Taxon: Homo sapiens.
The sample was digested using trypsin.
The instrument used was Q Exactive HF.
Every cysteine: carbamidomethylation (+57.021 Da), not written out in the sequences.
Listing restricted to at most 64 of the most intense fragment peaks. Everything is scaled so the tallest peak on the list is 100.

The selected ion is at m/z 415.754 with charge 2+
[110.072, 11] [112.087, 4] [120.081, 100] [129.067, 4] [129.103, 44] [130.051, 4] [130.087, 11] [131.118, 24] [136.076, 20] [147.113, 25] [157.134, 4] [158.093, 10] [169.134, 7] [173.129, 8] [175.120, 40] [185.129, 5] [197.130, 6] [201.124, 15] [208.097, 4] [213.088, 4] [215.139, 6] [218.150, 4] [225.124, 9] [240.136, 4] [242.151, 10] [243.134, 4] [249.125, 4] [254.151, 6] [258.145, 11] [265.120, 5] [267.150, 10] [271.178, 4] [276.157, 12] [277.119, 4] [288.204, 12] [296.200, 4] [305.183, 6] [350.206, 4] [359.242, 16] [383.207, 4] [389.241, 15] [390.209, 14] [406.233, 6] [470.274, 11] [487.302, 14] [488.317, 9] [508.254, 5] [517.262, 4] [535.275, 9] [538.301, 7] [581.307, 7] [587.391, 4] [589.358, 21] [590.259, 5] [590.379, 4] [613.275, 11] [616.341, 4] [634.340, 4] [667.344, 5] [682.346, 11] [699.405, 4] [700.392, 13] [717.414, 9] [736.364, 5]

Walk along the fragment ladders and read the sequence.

Charge 2+ and m/z 415.754 put the neutral mass of the precursor at 829.493 Da.

Start at 19.018 (water plus a proton) and follow the y series from the C-terminus:
y1 147.113: +128.095 = K
y2 276.157: +129.044 = E
y3 389.241: +113.084 = L/I
y5 589.358: +200.117 = a gap that may be L/I + S, or T + V (this step gives no order)
y6 717.414: +128.056 = Q
Step from the last y ion to MH+: 113.09 = L/I

What the steps support is LQ<200.117>LEK; they leave the rest open. Any L could be I.

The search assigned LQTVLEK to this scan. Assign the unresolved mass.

TV weighs 200.116, for the gap of 200.117.
The peptide's calculated mass is 829.491 Da.

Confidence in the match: 0.99
Fragment annotation:
129.10 y1-18
147.11 y1
589.36 y5
389.24 y3
700.39 y6-17
276.16 y2
130.09 y1-17
258.15 y2-18
242.15 b2
717.41 y6
225.12 b2-17
350.21 y6-18(2+)
699.41 y6-18